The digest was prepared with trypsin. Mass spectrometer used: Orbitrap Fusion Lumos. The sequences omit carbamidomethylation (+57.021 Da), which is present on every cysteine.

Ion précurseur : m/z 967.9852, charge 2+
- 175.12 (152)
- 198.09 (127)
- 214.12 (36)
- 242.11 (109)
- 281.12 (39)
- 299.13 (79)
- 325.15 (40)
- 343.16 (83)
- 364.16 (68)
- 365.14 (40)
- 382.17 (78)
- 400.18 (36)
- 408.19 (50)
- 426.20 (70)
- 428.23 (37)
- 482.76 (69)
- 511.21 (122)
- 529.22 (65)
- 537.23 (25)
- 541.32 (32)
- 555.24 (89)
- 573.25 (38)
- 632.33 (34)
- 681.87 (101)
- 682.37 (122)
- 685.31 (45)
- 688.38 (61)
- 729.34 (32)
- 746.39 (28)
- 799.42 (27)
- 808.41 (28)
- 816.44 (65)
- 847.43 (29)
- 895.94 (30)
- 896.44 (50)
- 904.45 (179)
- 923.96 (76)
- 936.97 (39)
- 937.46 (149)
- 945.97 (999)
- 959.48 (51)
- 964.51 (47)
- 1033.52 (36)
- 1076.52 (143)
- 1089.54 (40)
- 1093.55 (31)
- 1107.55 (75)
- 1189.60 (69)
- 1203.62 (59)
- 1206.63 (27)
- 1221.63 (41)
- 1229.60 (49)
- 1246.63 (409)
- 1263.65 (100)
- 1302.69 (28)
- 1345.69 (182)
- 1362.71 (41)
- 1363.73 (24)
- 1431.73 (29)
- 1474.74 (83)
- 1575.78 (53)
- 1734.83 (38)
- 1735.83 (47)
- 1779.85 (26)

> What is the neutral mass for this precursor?
Multiplying (m/z − 1.00728) by 2 gives a neutral mass of 1933.956 Da.

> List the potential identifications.
(+26.02)-TNTTEVGLEMQFLNRR
Reliability: 85%

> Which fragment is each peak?
y10-NH3 = 1246.63, y11-NH3 = 1345.69, y15 2+ = 904.45, y1 = 175.12, y8-NH3 = 1076.52, y11 2+ isotope = 682.37, b2 = 242.11, y11 2+ = 681.87, y10 = 1263.65, b5-H2O = 555.24, y12-NH3 = 1474.74, b3 = 343.16, b4-H2O = 426.20, y9-NH3 = 1189.60, y6-NH3 = 816.44, y5-NH3 = 688.38, y13-NH3 = 1575.78, precursor-NH3 2+ = 959.48, y15-NH3 2+ isotope = 896.44, y7 = 964.51, y11 = 1362.71, b3-H2O = 325.15, b5 = 573.25, y3-NH3 = 428.23, a2 = 214.12, y10 2+ = 632.33, y4-NH3 = 541.32, b7 = 729.34, y8 = 1093.55, y15-NH3 2+ = 895.94, y14 2+ = 847.43, y12 2+ = 746.39, y9 = 1206.63

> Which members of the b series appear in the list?
b2, b3, b5 and b7.